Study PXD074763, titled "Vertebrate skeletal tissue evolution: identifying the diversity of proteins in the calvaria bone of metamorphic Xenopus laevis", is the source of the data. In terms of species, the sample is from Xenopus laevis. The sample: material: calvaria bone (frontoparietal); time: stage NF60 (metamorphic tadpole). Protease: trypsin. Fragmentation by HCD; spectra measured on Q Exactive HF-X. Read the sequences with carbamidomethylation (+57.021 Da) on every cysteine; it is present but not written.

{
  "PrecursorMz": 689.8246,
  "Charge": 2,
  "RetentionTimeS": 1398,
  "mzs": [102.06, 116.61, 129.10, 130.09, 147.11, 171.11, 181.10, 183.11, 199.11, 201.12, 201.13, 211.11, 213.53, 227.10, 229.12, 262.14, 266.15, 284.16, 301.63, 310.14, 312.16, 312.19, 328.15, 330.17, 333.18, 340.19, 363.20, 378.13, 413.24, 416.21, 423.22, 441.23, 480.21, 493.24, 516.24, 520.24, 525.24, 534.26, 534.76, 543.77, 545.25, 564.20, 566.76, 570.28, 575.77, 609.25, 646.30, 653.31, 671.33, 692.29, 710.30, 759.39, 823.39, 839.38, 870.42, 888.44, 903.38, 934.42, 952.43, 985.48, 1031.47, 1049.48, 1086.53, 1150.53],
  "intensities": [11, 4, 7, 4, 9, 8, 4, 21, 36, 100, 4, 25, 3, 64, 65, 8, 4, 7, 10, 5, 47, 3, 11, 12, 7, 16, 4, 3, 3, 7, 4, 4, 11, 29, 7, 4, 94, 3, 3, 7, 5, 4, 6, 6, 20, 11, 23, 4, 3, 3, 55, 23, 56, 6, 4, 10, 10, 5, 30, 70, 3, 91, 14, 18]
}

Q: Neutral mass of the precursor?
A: First m/z − 1.00728, then × 2: 1377.635 Da.

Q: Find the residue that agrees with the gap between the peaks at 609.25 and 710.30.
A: Delta = 101.05; match: threonine (T) (residue mass 101.05).

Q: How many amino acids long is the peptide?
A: The peptide is 12 residues long.

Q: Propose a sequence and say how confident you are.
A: EVTPEITEM[Oxidation]ADK - 0.99

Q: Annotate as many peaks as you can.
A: 102.06 is a1, 129.10 is y1-H2O, 130.09 is y1-NH3, 147.11 is y1, 171.11 is int TP-CO, 181.10 is int TP-H2O, 199.11 is int TP, 201.12 is a2, 211.11 is b2-H2O, 227.10 is int PE, 229.12 is b2, 262.14 is y2, 310.14 is int TPE-H2O, 312.16 is b3-H2O, 328.15 is int TPE, 330.17 is b3, 333.18 is y3, 340.19 is int PEI, 378.13 is int TEM[Oxidation], 416.21 is y4-CH4SO, 441.23 is int TPEI, 480.21 is y4, 493.24 is y9-CH4SO++, 516.24 is y9-H2O++, 525.24 is y9++, 543.77 is y10-CH4SO++, 545.25 is y5-CH4SO, 566.76 is y10-H2O++, 570.28 is int PEITE, 575.77 is y10++, 609.25 is y5, 646.30 is y6-CH4SO, 692.29 is y6-H2O, 710.30 is y6, 759.39 is y7-CH4SO, 823.39 is y7, 888.44 is y8-CH4SO, 934.42 is y8-H2O, 952.43 is y8, 985.48 is y9-CH4SO, 1031.47 is y9-H2O, 1049.48 is y9, 1086.53 is y10-CH4SO, 1150.53 is y10

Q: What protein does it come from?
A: Fetuin-B (hrg.L, A0A1L8G9Z5), residues 158 to 169.

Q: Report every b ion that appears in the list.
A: b2 and b3.

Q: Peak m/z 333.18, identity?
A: At m/z 333.18: y3, corresponding to the last 3 residues (ADK), charge 1+.